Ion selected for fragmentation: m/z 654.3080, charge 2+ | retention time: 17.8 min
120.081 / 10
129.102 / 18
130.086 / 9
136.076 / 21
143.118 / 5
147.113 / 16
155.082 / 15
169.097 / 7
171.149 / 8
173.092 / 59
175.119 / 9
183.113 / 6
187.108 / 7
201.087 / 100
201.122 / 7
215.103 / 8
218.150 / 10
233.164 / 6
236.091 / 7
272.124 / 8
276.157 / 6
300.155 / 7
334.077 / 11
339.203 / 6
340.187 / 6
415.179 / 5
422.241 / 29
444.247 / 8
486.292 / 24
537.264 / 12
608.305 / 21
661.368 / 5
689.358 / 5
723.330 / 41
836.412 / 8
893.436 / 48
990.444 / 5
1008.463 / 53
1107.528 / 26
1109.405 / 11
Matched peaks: y1 at 147.113 | y2 at 218.150 | y4 at 422.241 | y5 at 537.264 | y6 at 608.305 | y7 at 723.330 | y8 at 836.412 | y9 at 893.436 | y10 at 1008.463 | y11 at 1107.528 | b2 at 201.087 | b3 at 300.155 | b4 at 415.179 | y1-H2O at 129.102 | y1-NH3 at 130.086 | y2-NH3 at 201.122 | y10-H2O at 990.444 | a2 at 173.092 | int(VD-CO) at 187.108 | int(VD) at 215.103 | int(VDG) at 272.124 | F immonium at 120.081
Peptide: AEVDGLDADGFAK, probability 99%
PTMs: none; Elemental formula: C56H86N14O22; Monoisotopic mass: 1306.6041 Da; Bonds covered: 10 of 12; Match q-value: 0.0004; Precursor neutral mass: 1306.601 Da; Order taken from the database: A1-E2, G10-F11

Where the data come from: The proteins were cleaved with trypsin. How were the spectra acquired? On Q Exactive HF, using HCD.